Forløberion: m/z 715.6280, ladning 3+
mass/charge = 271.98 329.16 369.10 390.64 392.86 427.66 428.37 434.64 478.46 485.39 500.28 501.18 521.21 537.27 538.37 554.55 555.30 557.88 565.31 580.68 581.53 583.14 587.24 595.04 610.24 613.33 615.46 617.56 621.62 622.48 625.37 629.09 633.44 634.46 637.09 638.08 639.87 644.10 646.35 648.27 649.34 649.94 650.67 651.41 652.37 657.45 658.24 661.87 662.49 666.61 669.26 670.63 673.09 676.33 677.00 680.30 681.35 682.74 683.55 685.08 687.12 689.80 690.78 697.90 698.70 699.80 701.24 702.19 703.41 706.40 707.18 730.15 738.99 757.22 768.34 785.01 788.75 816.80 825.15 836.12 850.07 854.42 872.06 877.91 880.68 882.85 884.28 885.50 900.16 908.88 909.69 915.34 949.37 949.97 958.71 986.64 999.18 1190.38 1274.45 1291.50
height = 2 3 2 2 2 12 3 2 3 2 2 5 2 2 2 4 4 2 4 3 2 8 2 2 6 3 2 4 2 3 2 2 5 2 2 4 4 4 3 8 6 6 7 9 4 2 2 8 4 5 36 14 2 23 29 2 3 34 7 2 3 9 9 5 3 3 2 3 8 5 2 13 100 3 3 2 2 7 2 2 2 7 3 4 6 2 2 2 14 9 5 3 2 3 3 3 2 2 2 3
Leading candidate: NDVGPSVT[Phospho]PENTPFGGGS[Phospho]PR
Certainty: near certain
Next best: none in contention
Modified residues: phosphorylation on T8 and phosphorylation on S18
Formula: C84H131N25O37P2
Error: +0.4 ppm
Intensity explained: 45%
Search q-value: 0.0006
Observed mass: 2143.862 Da
Order not fixed by the main ion series: N1-V3, G4-V7, P9-T12, G15-R20
Explained peaks: y6 = 610.24; y7 +F = 757.22; y8 +P = 854.42; y8 2+ = 427.66; y12 2+ = 648.27; y13 2+ +T[Phospho] = 738.99; y17 2+ = 908.88; b3 +NDV = 329.16; b7 = 669.26; b12 = 1291.50; y13-H3PO4 2+ = 689.80; y17-H2O 2+ = 900.16; b4-NH3 = 369.10; b7-H2O = 651.41; y13-H2O 2+ or y13-NH3 2+ = 730.15; p-H3PO4 3+ = 682.74

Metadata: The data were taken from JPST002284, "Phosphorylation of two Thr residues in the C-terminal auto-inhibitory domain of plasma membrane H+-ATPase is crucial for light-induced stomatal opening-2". Sampled organism(s): Arabidopsis thaliana. Sample details: material: guard cell protoplasts; extract: phosphopeptide enrichment (HAMMOC titania). Cleavage enzyme: trypsin. The spectra were recorded on LTQ Orbitrap. Expect fragment mass errors of up to 0.5 m/z.